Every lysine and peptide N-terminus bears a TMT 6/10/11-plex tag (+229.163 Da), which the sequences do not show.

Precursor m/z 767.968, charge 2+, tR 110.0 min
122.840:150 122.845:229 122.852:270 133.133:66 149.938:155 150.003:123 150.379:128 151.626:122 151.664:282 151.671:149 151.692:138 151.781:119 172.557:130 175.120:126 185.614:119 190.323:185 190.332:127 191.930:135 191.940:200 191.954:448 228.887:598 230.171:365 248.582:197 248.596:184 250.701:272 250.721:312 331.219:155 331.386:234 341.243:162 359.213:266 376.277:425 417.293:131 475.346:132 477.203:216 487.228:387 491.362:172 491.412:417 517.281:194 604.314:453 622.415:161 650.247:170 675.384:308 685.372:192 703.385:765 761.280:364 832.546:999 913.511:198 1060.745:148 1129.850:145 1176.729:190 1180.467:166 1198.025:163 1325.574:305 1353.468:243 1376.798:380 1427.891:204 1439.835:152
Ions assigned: y1+ (376.277), y2+ (475.346), y3+ (622.415), y5+ (832.546), y9+ (1176.729), b1+ (359.213), b3+ (517.281), b4+ (604.314), b5+ (703.385), b7+ (913.511), b5-H2O+ (685.372), a1+ (331.219), a5+ (675.384), whole tag (230.171)
Best match: EASSVPIFVK (99%)
Modified residues: only the fixed ones
Formula: C66[13C]8H121N13[15N]2O19
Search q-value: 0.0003
Protein: Dihydroorotate dehydrogenase (pyrD, A0AB74ICF2)
Protein positions: 155-164
Neutral mass: 1533.921 Da
Order taken from the database: A2-S3, P6-I7

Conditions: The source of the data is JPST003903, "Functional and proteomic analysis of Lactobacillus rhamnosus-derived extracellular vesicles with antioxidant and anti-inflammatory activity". Sample species: Lacticaseibacillus rhamnosus. The sample: strain: BS-Pro-8 (KCTC 15876BP); material: bacterial vesicles (extracellular vesicles and cell-derived vesicles, pooled); method: TMT 6-plex, nano-LC C18, Orbitrap Exploris 480; tmt channels: extracellular vesicles and cell-derived vesicles. Protein digestion was performed with trypsin. Ions fragmented via HCD.